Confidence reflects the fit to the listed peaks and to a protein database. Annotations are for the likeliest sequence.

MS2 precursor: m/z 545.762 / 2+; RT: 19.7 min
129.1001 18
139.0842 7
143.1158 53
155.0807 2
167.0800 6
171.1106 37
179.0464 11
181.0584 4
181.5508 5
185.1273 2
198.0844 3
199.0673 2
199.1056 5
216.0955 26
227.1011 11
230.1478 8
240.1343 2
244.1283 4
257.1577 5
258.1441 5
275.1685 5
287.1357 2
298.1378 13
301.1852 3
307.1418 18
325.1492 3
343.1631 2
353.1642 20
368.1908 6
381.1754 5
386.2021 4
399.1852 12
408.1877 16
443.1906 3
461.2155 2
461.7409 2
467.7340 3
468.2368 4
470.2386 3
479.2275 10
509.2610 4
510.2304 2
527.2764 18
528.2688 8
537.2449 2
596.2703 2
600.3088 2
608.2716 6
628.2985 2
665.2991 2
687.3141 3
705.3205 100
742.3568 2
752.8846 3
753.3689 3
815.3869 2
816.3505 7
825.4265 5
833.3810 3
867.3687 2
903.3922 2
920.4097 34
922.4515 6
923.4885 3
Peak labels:
| m/z | ion |
|---|---|
| 143.1158 | a2 |
| 171.1106 | b2 |
| 179.0464 | y1 |
| 198.0844 | int SQ-H2O |
| 199.1056 | int PE-CO |
| 216.0955 | int SQ |
| 227.1011 | int PE |
| 230.1478 | a3 |
| 240.1343 | b3-H2O |
| 258.1441 | b3 |
| 298.1378 | int PEA |
| 301.1852 | int ATK |
| 307.1418 | y2 |
| 353.1642 | y6++ |
| 368.1908 | b4-H2O |
| 386.2021 | b4 |
| 399.1852 | int PEAT |
| 408.1877 | y3 |
| 461.2155 | y4-H2O |
| 479.2275 | y4 |
| 527.2764 | int PEATK |
| 537.2449 | p-NH3++ |
| 608.2716 | y5 |
| 687.3141 | y6-H2O |
| 705.3205 | y6 |
| 816.3505 | y7-NH3 |
| 833.3810 | y7 |
| 903.3922 | y8-NH3 |
| 920.4097 | y8 |
Candidate: AVSQPEATKC(+57.02)
Assignment confidence: almost certain, 99%
Chemical formula: C44H75N13O17S; Explained intensity: 76%; Cleavages seen: 8 of 9; Protein: Lactotransferrin (LTF, P02788); Neutral mass: 1089.509 Da

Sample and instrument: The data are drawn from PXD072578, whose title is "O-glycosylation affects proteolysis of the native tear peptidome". The analysed material came from Homo sapiens. Conditions of this sample: material: tear fluid; extract: endogenous peptides (10 kDa filtrate). The peptides were not produced by a protease digestion step. Precursors were fragmented using HCD; instrument: Orbitrap Eclipse.